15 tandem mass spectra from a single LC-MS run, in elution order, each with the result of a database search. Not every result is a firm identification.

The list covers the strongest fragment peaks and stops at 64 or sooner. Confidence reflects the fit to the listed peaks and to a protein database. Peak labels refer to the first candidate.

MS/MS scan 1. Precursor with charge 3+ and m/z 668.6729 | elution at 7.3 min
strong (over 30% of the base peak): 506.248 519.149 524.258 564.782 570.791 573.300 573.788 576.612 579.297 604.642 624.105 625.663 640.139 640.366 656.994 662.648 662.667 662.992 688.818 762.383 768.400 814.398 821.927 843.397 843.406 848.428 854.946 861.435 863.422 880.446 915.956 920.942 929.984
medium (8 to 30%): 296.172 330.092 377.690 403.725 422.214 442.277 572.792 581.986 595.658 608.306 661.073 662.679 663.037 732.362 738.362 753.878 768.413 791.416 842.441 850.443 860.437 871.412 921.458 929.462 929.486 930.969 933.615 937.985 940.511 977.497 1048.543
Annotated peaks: 791.416 -> y_7, 848.428 -> y_8, 524.258 -> y_10++, 572.792 -> y_11++, 608.306 -> y_12++, 738.362 -> y_14++, 442.277 -> b_4, 860.437 -> b_8, 929.462 -> b_18++, 296.172 -> b_3-H2O, 843.406 -> b_8-NH3, 506.248 -> b_10-NH3++, 762.383 -> b_15-NH3++, 871.412 -> b_17-NH3++, 920.942 -> b_18-NH3++, 662.667 -> parent-H2O+++, 662.992 -> parent-NH3+++
Proposed peptide: QGKKSEMAPAQGQKASMVQ
Confidence in the match: 90%
Calculated monoisotopic mass: 2002.9928 Da

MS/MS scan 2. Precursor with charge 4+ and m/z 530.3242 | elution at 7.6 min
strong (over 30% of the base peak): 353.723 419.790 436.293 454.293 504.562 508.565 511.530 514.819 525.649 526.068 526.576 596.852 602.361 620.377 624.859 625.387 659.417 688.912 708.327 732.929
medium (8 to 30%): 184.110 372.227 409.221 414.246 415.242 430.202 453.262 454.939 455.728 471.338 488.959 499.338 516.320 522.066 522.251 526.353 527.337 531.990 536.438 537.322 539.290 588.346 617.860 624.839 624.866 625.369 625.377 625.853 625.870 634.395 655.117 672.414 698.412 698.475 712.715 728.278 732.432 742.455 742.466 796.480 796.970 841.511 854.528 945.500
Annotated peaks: 514.819 -> y_9++, 624.859 -> y_11++, 688.912 -> y_12++, 732.432 -> y_13++, 796.480 -> y_14++, 508.565 -> y_18++++, 414.246 -> b_4, 527.337 -> b_5, 742.455 -> b_7, 602.361 -> b_11++, 499.338 -> a_5, 526.068 -> parent-NH3++++
Proposed peptide: SRGIIKSKGYILQAKRRGS
Confidence in the match: 90%
Calculated monoisotopic mass: 2117.2545 Da

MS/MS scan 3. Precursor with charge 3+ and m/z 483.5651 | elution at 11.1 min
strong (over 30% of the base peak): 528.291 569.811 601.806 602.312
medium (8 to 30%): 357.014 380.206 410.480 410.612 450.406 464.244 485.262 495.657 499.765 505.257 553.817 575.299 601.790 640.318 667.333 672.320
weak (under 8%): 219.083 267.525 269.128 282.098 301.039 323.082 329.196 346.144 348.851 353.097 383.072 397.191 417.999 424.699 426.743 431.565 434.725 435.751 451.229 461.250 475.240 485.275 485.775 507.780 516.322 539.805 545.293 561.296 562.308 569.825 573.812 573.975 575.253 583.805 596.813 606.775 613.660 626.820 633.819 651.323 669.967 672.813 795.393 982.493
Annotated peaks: 435.751 -> y_8++, 528.291 -> y_10++, 601.806 -> y_11++, 667.333 -> y_12++, 424.699 -> b_7++, 426.743 -> y_8-H2O++, 569.811 -> y_11-CH4SO++, 219.083 -> a_2, 602.312 -> y_11++ 13C
Proposed peptide: DMM[Oxidation]GQLRAPSNGR
Confidence in the match: 90%
Calculated monoisotopic mass: 1447.6660 Da

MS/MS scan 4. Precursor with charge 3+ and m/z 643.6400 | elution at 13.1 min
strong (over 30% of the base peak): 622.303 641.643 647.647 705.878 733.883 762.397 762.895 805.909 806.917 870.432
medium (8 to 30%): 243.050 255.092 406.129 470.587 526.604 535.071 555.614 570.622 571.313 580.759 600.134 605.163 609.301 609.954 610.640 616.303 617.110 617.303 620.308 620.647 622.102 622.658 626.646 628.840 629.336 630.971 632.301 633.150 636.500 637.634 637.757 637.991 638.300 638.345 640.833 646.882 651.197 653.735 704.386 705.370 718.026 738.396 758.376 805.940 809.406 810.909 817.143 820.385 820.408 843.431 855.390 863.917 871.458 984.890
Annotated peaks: 571.313 -> y_10++, 705.370 -> y_13++, 733.883 -> y_14++, 762.397 -> y_15++, 805.909 -> y_16++, 870.432 -> y_17++, 406.129 -> b_3, 622.303 -> parent-CH4SO+++, 637.634 -> parent-H2O+++, 762.895 -> y_15++ 13C
Proposed peptide: [Acetyl]-M[Oxidation]ESGGPGNYSAAARRPLH
Confidence in the match: 90%
Calculated monoisotopic mass: 1927.8959 Da

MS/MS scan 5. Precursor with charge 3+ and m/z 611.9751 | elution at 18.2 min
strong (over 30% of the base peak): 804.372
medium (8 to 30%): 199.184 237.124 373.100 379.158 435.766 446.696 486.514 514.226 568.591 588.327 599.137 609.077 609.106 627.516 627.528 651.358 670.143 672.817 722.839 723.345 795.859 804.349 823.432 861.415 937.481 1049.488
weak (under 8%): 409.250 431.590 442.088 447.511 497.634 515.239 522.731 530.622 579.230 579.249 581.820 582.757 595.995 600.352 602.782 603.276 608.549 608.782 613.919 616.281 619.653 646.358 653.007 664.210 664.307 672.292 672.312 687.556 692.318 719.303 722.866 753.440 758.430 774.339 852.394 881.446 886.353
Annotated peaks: 409.250 -> y_3, 823.432 -> y_7, 937.481 -> y_8, 672.312 -> y_11++, 722.839 -> y_12++, 804.372 -> y_13++, 1049.488 -> y_9-NH3, 795.859 -> y_13-NH3++, 852.394 -> y_14-NH3++, 199.184 -> a_2, 723.345 -> y_12++ 13C
Proposed peptide: LIYTNYENGKNDYVK
Confidence in the match: 90%
Calculated monoisotopic mass: 1832.8945 Da

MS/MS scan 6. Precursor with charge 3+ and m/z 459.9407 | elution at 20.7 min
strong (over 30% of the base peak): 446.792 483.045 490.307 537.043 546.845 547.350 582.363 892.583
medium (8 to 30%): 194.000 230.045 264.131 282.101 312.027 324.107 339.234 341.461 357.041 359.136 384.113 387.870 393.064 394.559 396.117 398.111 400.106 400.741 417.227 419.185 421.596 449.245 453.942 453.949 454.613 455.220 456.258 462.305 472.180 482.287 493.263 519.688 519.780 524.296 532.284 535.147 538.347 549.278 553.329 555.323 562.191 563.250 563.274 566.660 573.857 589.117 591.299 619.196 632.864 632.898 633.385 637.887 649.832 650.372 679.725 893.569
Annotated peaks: 892.583 -> y_8, 446.792 -> y_8++, 490.307 -> y_9++, 546.845 -> y_10++, 582.363 -> y_11++, 632.898 -> y_12++, 573.857 -> y_11-NH3++, 453.942 -> parent-H2O+++, 633.385 -> int PPRGPK
Proposed peptide: [Acetyl]-ATALSPPRGPKLK
Confidence in the match: 90%
Calculated monoisotopic mass: 1376.8140 Da

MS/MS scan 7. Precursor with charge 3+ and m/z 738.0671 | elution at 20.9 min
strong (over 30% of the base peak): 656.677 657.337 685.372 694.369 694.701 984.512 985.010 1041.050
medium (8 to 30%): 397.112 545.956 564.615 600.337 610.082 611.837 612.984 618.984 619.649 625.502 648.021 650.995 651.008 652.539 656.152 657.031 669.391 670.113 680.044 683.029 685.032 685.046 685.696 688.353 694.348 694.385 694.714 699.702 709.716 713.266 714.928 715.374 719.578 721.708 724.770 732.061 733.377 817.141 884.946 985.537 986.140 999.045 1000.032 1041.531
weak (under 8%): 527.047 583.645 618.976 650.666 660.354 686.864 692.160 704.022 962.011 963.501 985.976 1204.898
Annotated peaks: 669.391 -> y_6, 999.045 -> y_17++, 984.512 -> b_17++, 1041.050 -> b_18++, 732.061 -> parent-H2O+++, 985.010 -> b_17++ 13C
Proposed peptide: SKLEKQQKDLTEDHSSLLL
Confidence in the match: 60%

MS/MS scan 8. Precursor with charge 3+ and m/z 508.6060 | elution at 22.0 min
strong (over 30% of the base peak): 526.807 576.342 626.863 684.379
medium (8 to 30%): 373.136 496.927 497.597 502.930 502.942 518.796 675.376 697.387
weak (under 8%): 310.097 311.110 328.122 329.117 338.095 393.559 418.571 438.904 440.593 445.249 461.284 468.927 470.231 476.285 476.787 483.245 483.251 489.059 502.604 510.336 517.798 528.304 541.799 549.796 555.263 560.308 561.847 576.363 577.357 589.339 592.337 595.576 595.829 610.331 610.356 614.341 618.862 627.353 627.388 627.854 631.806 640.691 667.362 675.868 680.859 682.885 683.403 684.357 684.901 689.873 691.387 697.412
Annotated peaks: 476.285 -> y_7++, 526.807 -> y_8++, 576.342 -> y_9++, 626.863 -> y_10++, 684.379 -> y_11++, 373.136 -> b_3, 614.341 -> b_10++, 517.798 -> y_8-H2O++, 675.376 -> y_11-H2O++, 675.868 -> y_11-NH3++, 502.604 -> parent-H2O+++, 502.930 -> parent-NH3+++
Proposed peptide: [Acetyl]-NDTVTIRTRKFM
Confidence in the match: 60%
Alternative assignments: [Acetyl]-NDTVTLRTRKFM, 35%
These differ only by I and L, which have the same mass.

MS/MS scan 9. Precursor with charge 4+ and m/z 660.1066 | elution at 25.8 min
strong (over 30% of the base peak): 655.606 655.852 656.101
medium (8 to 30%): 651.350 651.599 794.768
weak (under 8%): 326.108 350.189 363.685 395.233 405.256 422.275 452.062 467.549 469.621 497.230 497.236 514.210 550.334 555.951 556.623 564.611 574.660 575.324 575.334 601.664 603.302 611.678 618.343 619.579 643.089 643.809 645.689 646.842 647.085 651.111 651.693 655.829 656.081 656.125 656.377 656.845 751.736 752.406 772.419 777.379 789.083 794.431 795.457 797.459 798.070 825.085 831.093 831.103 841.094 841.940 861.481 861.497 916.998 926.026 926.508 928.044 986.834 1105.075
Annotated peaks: 422.275 -> y_3, 550.334 -> y_4, 797.459 -> y_12++, 861.481 -> y_13++, 574.660 -> y_13+++, 651.350 -> y_15+++, 751.736 -> y_18+++, 794.431 -> y_19+++, 831.103 -> b_20+++, 395.233 -> y_6-H2O++, 916.998 -> y_14-H2O++, 497.236 -> b_4-NH3, 777.379 -> b_13-NH3++, 655.606 -> parent-H2O++++, 655.852 -> parent-NH3++++, 656.101 -> parent-NH3++++ 13C
Proposed peptide: QQKEATTEQQLRELFEKQKFK
Confidence in the match: 90%
Calculated monoisotopic mass: 2636.3922 Da

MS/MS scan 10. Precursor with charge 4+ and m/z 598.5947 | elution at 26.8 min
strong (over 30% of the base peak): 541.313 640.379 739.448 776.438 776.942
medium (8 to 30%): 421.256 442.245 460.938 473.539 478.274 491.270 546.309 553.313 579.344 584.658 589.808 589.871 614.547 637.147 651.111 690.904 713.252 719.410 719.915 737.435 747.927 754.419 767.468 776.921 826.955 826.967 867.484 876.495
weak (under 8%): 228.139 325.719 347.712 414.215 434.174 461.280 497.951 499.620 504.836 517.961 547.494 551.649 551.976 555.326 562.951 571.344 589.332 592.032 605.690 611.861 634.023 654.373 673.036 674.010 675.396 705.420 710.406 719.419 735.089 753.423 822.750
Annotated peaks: 754.419 -> y_6, 555.326 -> y_10++, 611.861 -> y_11++, 690.904 -> y_13++, 460.938 -> y_13+++, 719.410 -> y_14++, 747.927 -> y_15++, 776.438 -> y_16++, 517.961 -> y_16+++, 826.955 -> y_17++, 551.649 -> y_17+++, 876.495 -> y_18++, 584.658 -> y_18+++, 541.313 -> b_5, 640.379 -> b_6, 739.448 -> b_7, 546.309 -> y_10-H2O++, 710.406 -> y_14-H2O++, 867.484 -> y_18-H2O++, 719.915 -> y_14++ 13C, 776.942 -> y_16++ 13C
Proposed peptide: KNQVAVVTGGGTGIGKAVSRELLH
Confidence in the match: 90%
Calculated monoisotopic mass: 2390.3394 Da

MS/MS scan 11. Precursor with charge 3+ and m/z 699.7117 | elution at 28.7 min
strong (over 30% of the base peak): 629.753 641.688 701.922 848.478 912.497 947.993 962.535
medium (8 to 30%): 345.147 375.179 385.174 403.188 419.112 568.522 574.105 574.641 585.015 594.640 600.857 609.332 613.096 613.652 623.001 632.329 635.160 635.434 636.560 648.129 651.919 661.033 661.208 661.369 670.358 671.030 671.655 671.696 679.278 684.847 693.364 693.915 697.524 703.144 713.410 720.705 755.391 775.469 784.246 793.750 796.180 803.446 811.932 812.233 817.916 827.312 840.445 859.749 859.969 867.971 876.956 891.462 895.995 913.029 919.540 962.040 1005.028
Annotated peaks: 701.922 -> y_12++, 912.497 -> y_15++, 962.040 -> y_16++, 641.688 -> y_16+++, 403.188 -> b_4, 891.462 -> b_15++, 947.993 -> b_16++, 385.174 -> b_4-H2O
Proposed peptide: SSVEYEPKEKTFDKILIA
Confidence in the match: 90%
Calculated monoisotopic mass: 2096.1041 Da

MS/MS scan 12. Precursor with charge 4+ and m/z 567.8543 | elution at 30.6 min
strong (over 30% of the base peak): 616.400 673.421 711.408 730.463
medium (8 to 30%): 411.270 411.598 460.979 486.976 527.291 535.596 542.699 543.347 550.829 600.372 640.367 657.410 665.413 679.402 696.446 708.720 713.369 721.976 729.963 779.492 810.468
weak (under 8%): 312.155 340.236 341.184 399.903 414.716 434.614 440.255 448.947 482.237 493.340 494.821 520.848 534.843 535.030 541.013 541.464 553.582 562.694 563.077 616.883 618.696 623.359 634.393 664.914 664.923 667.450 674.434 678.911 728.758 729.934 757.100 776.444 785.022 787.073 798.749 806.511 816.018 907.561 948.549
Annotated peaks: 616.400 -> y_10++, 411.270 -> y_10+++, 673.421 -> y_11++, 729.963 -> y_12++, 486.976 -> y_12+++, 779.492 -> y_13++, 341.184 -> b_3, 440.255 -> b_4, 527.291 -> b_5, 640.367 -> b_6, 711.408 -> b_7, 810.468 -> b_8, 664.914 -> y_11-NH3++, 806.511 -> y_14-NH3++, 730.463 -> y_12++ 13C
Proposed peptide: DPKVSLAVLNPYIKRTVKVK
Confidence in the match: 90%
Calculated monoisotopic mass: 2267.3729 Da

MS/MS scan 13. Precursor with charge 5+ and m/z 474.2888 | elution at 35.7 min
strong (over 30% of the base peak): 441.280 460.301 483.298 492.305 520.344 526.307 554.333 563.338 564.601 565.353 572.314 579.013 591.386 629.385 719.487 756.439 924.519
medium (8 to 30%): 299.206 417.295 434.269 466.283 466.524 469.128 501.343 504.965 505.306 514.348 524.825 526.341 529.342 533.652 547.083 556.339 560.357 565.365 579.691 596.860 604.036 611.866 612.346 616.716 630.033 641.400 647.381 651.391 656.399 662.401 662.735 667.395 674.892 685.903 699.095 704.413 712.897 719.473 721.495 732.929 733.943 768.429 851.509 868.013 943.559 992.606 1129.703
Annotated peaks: 520.344 -> y_4, 591.386 -> y_5, 719.487 -> y_6, 1129.703 -> y_10, 565.353 -> y_10++, 992.606 -> y_18++, 483.298 -> b_5, 554.333 -> b_6, 768.429 -> b_15++, 556.339 -> y_10-H2O++, 526.341 -> a_6
Proposed peptide: [Acetyl]-AAAKVALTKRADPAELKAIFLK
Confidence in the match: 90%
Calculated monoisotopic mass: 2366.4050 Da

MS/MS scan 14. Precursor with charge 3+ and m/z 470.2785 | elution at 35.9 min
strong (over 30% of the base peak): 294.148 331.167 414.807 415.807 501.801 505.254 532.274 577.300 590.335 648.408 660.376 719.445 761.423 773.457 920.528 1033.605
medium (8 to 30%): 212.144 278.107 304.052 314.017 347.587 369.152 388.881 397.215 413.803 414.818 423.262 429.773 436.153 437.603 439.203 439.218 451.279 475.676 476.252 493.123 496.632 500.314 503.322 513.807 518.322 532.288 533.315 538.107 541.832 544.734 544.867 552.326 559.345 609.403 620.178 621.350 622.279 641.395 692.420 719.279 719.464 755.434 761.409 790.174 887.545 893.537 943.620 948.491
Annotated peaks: 294.148 -> y_2, 648.408 -> y_5, 719.445 -> y_6, 590.335 -> y_10++, 577.300 -> b_5, 761.423 -> b_7, 501.801 -> b_9++, 397.215 -> b_4-NH3, 476.252 -> int KPSY, 532.274 -> int PSYLA, 660.376 -> int PSYLAK
Proposed peptide: TKPSYLAKLIFQ
Confidence in the match: 99%
Calculated monoisotopic mass: 1407.8126 Da

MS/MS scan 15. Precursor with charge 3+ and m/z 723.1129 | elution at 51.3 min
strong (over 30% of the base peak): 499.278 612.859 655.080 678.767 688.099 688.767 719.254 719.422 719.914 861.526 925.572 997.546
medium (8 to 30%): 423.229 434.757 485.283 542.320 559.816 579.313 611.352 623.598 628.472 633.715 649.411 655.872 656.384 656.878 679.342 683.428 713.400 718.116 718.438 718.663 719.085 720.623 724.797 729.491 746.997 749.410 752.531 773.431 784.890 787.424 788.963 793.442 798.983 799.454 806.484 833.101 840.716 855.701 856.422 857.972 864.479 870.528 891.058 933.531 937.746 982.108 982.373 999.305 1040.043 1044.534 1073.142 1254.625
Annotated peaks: 729.491 -> y_7, 485.283 -> b_5, 434.757 -> b_9++, 997.546 -> b_10, 499.278 -> b_10++, 655.872 -> b_13++, 719.914 -> b_14++, 861.526 -> b_17++, 925.572 -> b_18++, 982.108 -> b_19++
Proposed peptide: GSLARAALQELLSKGLIKLVS
Confidence in the match: 90%
Calculated monoisotopic mass: 2166.3100 Da

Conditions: Taxon: Mus musculus. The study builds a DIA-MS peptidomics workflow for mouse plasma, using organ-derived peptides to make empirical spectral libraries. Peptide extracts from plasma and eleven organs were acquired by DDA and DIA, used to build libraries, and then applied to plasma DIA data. Experimental condition: material: liver; extract: endogenous peptide extract. Proteolytic digestion was not part of the sample preparation. Which instrument? timsTOF HT.